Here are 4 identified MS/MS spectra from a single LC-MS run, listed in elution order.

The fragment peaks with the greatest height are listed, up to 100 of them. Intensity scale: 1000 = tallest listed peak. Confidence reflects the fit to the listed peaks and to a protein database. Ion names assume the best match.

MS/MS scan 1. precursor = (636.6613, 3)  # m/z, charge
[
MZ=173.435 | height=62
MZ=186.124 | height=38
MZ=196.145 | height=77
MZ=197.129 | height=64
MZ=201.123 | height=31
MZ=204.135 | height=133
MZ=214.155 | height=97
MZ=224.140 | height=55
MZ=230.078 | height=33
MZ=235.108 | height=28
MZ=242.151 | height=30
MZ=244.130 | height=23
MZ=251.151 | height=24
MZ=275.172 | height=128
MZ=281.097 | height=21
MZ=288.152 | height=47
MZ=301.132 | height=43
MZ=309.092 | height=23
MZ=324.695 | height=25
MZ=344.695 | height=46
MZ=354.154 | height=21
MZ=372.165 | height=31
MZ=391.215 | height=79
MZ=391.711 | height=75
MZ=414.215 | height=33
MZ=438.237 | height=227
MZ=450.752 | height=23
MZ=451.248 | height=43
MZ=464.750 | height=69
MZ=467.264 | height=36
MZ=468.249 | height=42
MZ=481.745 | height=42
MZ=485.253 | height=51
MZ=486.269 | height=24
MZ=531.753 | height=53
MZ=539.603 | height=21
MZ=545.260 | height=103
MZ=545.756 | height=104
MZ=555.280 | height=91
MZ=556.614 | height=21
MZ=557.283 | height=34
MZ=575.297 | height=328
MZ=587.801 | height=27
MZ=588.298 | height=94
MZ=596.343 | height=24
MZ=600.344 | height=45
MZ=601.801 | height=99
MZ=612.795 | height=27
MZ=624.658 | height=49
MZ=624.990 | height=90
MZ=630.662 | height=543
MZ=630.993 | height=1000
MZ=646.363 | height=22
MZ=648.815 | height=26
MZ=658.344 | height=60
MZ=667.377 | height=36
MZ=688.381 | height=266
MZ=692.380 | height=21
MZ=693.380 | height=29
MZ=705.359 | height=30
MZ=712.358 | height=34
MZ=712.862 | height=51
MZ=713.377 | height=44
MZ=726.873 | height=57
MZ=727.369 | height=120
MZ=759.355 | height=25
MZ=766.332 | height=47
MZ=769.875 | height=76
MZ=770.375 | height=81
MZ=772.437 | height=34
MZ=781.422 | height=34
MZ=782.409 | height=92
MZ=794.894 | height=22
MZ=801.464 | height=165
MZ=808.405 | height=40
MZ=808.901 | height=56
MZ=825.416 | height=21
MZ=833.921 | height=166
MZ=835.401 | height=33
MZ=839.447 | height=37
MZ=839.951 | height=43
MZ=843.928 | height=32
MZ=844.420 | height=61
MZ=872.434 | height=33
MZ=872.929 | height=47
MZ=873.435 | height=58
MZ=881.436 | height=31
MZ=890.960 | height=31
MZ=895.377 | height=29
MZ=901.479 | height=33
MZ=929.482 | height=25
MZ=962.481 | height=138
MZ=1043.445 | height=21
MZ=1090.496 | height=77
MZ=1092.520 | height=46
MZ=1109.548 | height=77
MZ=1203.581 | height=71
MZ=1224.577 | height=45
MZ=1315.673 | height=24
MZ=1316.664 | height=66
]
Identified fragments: 204.135 is y2 +GK | 275.172 is y3 +A | 438.237 is y4 +Y | 575.297 is y5 +H | 288.152 is y5^2+ | 688.381 is y6 +I | 344.695 is y6^2+ | 801.464 is y7 +I | 962.481 is y8 +C[+58.0055] | 481.745 is y8^2+ | 1109.548 is y9 +F | 555.280 is y9^2+ | 1224.577 is y10 +D | 612.795 is y10^2+ | 712.358 is y12^2+ +KA | 769.875 is y13^2+ +D | 833.921 is y14^2+ +K | 242.151 is b2 +QL | 881.436 is b15^2+ | 186.124 is y2-H2O | 1092.520 is y9-NH3 | 224.140 is b2-H2O | 467.264 is b4-H2O | 468.249 is b4-NH3 | 596.343 is b5-NH3 | 667.377 is b6-NH3 | 781.422 is b7-H2O | 782.409 is b7-NH3 | 391.215 is b7-H2O^2+ | 391.711 is b7-NH3^2+ | 929.482 is b8-NH3 | 464.750 is b8-H2O^2+ | 1090.496 is b9-NH3 | 545.260 is b9-H2O^2+ | 545.756 is b9-NH3^2+ | 1203.581 is b10-NH3 | 601.801 is b10-H2O^2+ | 1315.673 is b11-H2O | 1316.664 is b11-NH3 | 658.344 is b11-H2O^2+ | 726.873 is b12-H2O^2+ | 727.369 is b12-NH3^2+ | 808.405 is b13-H2O^2+ | 808.901 is b13-NH3^2+ | 843.928 is b14-H2O^2+ | 844.420 is b14-NH3^2+ | 872.434 is b15-H2O^2+ | 872.929 is b15-NH3^2+ | 214.155 is a2 | 630.662 is precursor-H2O^3+ | 630.993 is precursor-NH3^3+ | 235.108 is internal YA | 244.130 is internal KD | 251.151 is internal IH | 281.097 is internal FC[+58.0055]-CO | 301.132 is internal HY | 309.092 is internal FC[+58.0055] | 372.165 is internal HYA | 414.215 is internal IHY | 485.253 is internal IHYA | 712.862 is y12^2+ iso1 | 770.375 is y13^2+ iso1 | 873.435 is b15-NH3^2+ iso1
Match: QLKDKADFC[+58.0055]IIHYAGK - 90%

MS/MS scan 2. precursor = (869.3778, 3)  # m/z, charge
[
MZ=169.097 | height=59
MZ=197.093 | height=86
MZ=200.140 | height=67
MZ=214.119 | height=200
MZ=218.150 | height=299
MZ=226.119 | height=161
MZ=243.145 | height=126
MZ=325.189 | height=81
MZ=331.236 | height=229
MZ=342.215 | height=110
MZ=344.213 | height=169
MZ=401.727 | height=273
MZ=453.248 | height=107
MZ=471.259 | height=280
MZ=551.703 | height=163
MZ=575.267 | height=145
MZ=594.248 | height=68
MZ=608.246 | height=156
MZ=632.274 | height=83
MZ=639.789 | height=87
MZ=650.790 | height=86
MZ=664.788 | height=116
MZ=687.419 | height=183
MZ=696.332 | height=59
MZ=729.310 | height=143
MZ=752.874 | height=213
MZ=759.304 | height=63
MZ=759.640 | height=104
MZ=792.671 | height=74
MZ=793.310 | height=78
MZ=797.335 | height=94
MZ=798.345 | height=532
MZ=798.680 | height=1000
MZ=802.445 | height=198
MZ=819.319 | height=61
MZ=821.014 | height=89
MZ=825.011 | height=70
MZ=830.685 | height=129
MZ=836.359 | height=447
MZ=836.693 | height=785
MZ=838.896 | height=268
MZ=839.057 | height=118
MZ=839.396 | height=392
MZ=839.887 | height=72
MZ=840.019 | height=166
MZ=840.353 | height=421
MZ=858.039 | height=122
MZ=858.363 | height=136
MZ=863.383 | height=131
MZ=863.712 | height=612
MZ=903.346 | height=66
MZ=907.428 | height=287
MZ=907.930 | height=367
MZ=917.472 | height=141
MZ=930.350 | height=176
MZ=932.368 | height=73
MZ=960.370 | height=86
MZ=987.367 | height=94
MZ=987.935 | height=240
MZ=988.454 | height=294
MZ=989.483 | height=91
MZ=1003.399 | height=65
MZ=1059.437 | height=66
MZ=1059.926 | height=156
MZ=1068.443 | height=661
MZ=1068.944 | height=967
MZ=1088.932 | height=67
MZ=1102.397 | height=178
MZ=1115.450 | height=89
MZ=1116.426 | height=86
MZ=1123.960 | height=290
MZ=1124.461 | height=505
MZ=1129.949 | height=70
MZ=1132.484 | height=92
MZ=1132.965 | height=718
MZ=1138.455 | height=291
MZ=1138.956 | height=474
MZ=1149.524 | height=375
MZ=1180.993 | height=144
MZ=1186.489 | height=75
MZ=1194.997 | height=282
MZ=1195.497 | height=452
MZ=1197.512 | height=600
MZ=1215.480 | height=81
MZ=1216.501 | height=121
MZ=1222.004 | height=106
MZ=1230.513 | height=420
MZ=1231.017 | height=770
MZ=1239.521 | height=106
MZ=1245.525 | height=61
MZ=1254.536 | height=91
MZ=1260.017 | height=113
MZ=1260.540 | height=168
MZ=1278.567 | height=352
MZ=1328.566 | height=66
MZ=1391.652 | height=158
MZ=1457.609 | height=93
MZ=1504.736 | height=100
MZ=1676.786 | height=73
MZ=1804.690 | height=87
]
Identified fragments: 218.150 is y2 +AK | 331.236 is y3 +L | 687.419 is y6 +RAE | 344.213 is y6^2+ | 802.445 is y7 +D | 401.727 is y7^2+ | 917.472 is y8 +D | 1149.524 is y10 +C[+58.0055]A | 575.267 is y10^2+ | 1278.567 is y11 +E | 639.789 is y11^2+ | 1391.652 is y12 +L | 696.332 is y12^2+ | 1504.736 is y13 +L | 752.874 is y13^2+ | 1676.786 is y15 +GD | 838.896 is y15^2+ | 907.428 is y16^2+ +H | 987.935 is y17^2+ +C[+58.0055] | 1068.443 is y18^2+ +C[+58.0055] | 1132.965 is y19^2+ +E | 798.345 is y20^3+ +K | 836.359 is y21^3+ +N | 214.119 is b2 +VN | 342.215 is b3 +K | 471.259 is b4 +E | 632.274 is b5 +C[+58.0055] | 930.350 is b7 +C[+58.0055]H | 987.367 is b8 +G | 1102.397 is b9 +D | 551.703 is b9^2+ | 1215.480 is b10 +L | 608.246 is b10^2+ | 1328.566 is b11 +L | 664.788 is b11^2+ | 1457.609 is b12 +E | 729.310 is b12^2+ | 1804.690 is b15 +C[+58.0055]AD | 960.370 is b16^2+ +D | 1138.455 is b19^2+ +RAE | 1194.997 is b20^2+ +L | 1230.513 is b21^2+ +A | 200.140 is y2-H2O | 1059.437 is y18-H2O^2+ | 1059.926 is y18-NH3^2+ | 1123.960 is y19-H2O^2+ | 1124.461 is y19-NH3^2+ | 1245.525 is y21-NH3^2+ | 197.093 is b2-NH3 | 325.189 is b3-NH3 | 453.248 is b4-H2O | 1129.949 is b19-NH3^2+ | 1186.489 is b20-NH3^2+ | 1222.004 is b21-NH3^2+ | 863.383 is precursor-H2O^3+ | 863.712 is precursor-NH3^3+ | 243.145 is internal NK | 798.680 is y20^3+ iso1 | 836.693 is y21^3+ iso1 | 839.396 is y15^2+ iso1 | 839.887 is y15^2+ iso2 | 907.930 is y16^2+ iso1 | 988.454 is y17^2+ iso1 | 1068.944 is y18^2+ iso1 | 1138.956 is b19^2+ iso1 | 1195.497 is b20^2+ iso1 | 1216.501 is b10 iso1 | 1231.017 is b21^2+ iso1
Match: VNKEC[+58.0055]C[+58.0055]HGDLLEC[+58.0055]ADDRAELAK - 90%

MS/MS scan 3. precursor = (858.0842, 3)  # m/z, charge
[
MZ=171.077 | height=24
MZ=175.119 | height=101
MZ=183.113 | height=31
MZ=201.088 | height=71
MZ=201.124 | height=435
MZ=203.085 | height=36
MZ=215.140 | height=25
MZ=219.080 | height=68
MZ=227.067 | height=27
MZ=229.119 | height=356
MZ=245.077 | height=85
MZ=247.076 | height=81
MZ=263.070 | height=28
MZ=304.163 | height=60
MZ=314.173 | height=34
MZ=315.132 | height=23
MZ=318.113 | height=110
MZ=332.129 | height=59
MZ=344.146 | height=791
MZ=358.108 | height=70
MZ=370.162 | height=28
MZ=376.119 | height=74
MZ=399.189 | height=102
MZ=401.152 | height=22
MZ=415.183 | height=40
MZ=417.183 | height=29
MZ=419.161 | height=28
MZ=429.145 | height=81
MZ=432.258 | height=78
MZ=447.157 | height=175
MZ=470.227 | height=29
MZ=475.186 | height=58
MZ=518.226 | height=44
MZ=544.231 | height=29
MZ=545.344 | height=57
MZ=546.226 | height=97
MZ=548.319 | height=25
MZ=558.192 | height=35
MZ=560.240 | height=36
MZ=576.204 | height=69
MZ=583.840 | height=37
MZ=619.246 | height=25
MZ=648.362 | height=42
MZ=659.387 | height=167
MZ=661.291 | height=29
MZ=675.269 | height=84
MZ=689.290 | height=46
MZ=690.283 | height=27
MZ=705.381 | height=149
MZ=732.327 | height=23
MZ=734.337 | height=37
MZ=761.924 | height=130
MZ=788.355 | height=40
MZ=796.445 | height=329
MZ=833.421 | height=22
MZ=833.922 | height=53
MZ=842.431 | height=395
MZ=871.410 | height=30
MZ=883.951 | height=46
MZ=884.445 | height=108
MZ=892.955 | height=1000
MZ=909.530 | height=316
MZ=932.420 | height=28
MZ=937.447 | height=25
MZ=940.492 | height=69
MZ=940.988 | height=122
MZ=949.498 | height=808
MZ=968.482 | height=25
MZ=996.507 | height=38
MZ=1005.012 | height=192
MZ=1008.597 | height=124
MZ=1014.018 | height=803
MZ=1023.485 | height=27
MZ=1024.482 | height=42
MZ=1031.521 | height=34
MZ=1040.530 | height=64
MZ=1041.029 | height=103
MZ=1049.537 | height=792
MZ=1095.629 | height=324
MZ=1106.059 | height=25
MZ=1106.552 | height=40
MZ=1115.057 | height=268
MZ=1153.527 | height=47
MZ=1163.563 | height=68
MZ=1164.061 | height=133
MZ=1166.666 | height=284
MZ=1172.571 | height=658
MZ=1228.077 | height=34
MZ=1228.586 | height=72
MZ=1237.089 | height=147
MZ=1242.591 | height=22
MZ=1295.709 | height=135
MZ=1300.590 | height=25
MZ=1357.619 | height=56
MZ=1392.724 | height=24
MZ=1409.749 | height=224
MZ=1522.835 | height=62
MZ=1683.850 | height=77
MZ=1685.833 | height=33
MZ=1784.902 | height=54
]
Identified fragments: 175.119 is y1 +R | 304.163 is y2 +E | 432.258 is y3 +K | 545.344 is y4 +L | 659.387 is y5 +N | 796.445 is y6 +H | 909.530 is y7 +L | 1008.597 is y8 +V | 1095.629 is y9 +S | 548.319 is y9^2+ | 1166.666 is y10 +A | 583.840 is y10^2+ | 1295.709 is y11 +E | 648.362 is y11^2+ | 1409.749 is y12 +N | 705.381 is y12^2+ | 1522.835 is y13 +L | 761.924 is y13^2+ | 1683.850 is y14 +C[+58.0055] | 842.431 is y14^2+ | 1784.902 is y15 +T | 892.955 is y15^2+ | 949.498 is y16^2+ +L | 1014.018 is y17^2+ +E | 1049.537 is y18^2+ +A | 1115.057 is y19^2+ +M | 1172.571 is y20^2+ +D | 1237.089 is y21^2+ +E | 229.119 is b2 +VE | 344.146 is b3 +D | 475.186 is b4 +M | 546.226 is b5 +A | 675.269 is b6 +E | 788.355 is b7 +L | 1392.724 is y12-NH3 | 833.421 is y14-H2O^2+ | 833.922 is y14-NH3^2+ | 883.951 is y15-H2O^2+ | 884.445 is y15-NH3^2+ | 940.492 is y16-H2O^2+ | 940.988 is y16-NH3^2+ | 1005.012 is y17-H2O^2+ | 1040.530 is y18-H2O^2+ | 1041.029 is y18-NH3^2+ | 1106.059 is y19-H2O^2+ | 1106.552 is y19-NH3^2+ | 1163.563 is y20-H2O^2+ | 1164.061 is y20-NH3^2+ | 1228.077 is y21-H2O^2+ | 1228.586 is y21-NH3^2+ | 201.124 is a2 | 518.226 is a5 | 201.088 is internal AE | 203.085 is internal MA | 215.140 is internal LT | 219.080 is internal DM-CO | 227.067 is internal ED-H2O | 245.077 is internal ED | 247.076 is internal DM | 263.070 is internal TC[+58.0055] | 314.173 is internal AEL | 315.132 is internal NEA | 318.113 is internal DMA | 332.129 is internal MAE | 358.108 is internal EDM-H2O | 376.119 is internal EDM | 447.157 is internal EDMA
Match: VEDMAELTC[+58.0055]LNEASVLHNLKER - 90%

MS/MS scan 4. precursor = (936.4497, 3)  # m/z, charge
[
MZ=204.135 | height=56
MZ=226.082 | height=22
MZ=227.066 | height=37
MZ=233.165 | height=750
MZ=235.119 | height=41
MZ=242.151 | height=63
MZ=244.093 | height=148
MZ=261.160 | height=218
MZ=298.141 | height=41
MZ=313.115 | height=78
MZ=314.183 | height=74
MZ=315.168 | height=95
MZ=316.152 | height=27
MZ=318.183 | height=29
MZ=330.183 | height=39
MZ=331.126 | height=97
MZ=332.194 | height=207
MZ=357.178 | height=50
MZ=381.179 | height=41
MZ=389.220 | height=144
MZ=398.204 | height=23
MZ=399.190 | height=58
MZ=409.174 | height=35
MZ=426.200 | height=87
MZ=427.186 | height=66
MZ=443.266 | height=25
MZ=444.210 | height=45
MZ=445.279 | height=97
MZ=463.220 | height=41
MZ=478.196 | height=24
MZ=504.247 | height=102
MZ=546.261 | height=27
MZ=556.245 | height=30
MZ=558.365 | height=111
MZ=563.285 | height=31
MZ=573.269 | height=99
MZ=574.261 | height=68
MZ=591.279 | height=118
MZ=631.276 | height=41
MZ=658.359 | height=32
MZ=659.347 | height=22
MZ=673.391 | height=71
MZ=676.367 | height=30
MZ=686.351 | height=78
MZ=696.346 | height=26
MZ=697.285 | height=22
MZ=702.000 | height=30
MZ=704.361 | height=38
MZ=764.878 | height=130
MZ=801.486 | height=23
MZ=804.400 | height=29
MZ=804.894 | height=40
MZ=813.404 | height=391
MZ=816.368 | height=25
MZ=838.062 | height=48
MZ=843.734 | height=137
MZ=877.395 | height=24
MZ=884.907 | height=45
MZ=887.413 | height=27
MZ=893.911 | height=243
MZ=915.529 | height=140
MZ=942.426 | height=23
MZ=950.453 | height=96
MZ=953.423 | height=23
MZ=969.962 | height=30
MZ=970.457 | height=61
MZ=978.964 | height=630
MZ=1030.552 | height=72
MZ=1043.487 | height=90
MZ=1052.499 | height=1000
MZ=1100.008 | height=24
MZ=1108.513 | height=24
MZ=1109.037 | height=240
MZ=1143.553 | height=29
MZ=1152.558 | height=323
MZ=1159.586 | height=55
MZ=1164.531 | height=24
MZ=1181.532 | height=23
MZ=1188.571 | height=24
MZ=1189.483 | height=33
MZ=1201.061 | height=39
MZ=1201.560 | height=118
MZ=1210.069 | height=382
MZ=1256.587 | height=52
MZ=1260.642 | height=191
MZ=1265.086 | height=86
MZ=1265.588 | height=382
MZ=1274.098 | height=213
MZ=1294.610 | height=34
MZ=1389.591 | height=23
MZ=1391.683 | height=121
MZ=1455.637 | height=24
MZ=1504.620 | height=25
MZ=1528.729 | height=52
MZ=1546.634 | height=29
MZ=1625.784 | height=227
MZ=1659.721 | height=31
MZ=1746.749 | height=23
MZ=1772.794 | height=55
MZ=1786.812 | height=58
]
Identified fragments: 204.135 is y2 +GK | 332.194 is y3 +Q | 445.279 is y4 +I | 558.365 is y5 +L | 673.391 is y6 +D | 801.486 is y7 +K | 915.529 is y8 +N | 1030.552 is y9 +D | 1260.642 is y11 +TE | 1391.683 is y12 +M | 696.346 is y12^2+ | 764.878 is y13^2+ +H | 813.404 is y14^2+ +P | 1786.812 is y15 +C[+58.0055] | 893.911 is y15^2+ | 950.453 is y16^2+ +L | 978.964 is y17^2+ +G | 1052.499 is y18^2+ +F | 1109.037 is y19^2+ +I | 1152.558 is y20^2+ +S | 1210.069 is y21^2+ +D | 1274.098 is y22^2+ +Q | 261.160 is b2 +FI | 389.220 is b3 +Q | 504.247 is b4 +D | 591.279 is b5 +S | 704.361 is b6 +I | 314.183 is y3-H2O | 315.168 is y3-NH3 | 804.400 is y14-H2O^2+ | 804.894 is y14-NH3^2+ | 884.907 is y15-H2O^2+ | 969.962 is y17-H2O^2+ | 970.457 is y17-NH3^2+ | 1043.487 is y18-H2O^2+ | 1143.553 is y20-H2O^2+ | 1201.061 is y21-H2O^2+ | 1201.560 is y21-NH3^2+ | 1265.086 is y22-H2O^2+ | 1265.588 is y22-NH3^2+ | 573.269 is b5-H2O | 686.351 is b6-H2O | 816.368 is b14-NH3^2+ | 233.165 is a2 | 563.285 is a5 | 676.367 is a6 | 235.119 is internal PH | 242.151 is internal IQ | 244.093 is internal QD | 298.141 is internal DSI-H2O | 313.115 is internal QDS-H2O | 316.152 is internal DSI | 318.183 is internal IFG | 331.126 is internal QDS | 357.178 is internal IQD | 444.210 is internal IQDS | 463.220 is internal DSIF
Match: FIQDSIFGLC[+58.0055]PHMTEDNKDLIQGK - 90%

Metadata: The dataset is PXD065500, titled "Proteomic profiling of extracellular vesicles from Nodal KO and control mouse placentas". The sample material stems from Mus musculus. Digestion protease: trypsin. Spectra from Orbitrap Fusion.